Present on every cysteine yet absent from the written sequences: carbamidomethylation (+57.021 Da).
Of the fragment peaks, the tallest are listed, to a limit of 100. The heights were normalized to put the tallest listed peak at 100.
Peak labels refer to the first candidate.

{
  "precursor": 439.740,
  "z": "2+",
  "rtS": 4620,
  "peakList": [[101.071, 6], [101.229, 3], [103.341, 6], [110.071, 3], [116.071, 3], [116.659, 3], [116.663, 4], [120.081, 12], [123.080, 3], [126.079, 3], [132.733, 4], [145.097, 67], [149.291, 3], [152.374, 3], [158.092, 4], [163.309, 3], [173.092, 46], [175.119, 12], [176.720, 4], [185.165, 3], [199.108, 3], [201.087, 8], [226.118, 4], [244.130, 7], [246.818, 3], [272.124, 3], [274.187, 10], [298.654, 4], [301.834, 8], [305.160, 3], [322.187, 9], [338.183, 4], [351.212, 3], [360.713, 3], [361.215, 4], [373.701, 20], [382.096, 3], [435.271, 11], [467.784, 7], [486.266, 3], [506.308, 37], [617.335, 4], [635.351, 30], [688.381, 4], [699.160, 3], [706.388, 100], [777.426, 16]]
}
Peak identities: 175.119 y1, 322.187 y2, 435.271 y3, 506.308 y4, 635.351 y5, 706.388 y6, 777.426 y7, 173.092 b2, 244.130 b3, 158.092 y1-NH3, 305.160 y2-NH3, 617.335 y5-H2O, 688.381 y6-H2O, 226.118 b3-H2O, 145.097 a2, 201.087 int(AE), 272.124 int(AAE), 120.081 imm(F)
Suggested sequence: TAAEALFR
Posterior probability: 99%
Mods: none; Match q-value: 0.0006; Measured neutral mass: 877.465 Da; Peptide ends: one end was not made by the enzyme

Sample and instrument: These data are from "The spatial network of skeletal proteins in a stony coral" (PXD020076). The sample material stems from Stylophora pistillata. The sample: material: skeleton (cleaned skeletal powder); treatment: BS3 cross-linking; extract: EDTA-soluble skeletal organic matrix. Digestion: trypsin. These spectra were measured on Q Exactive HF.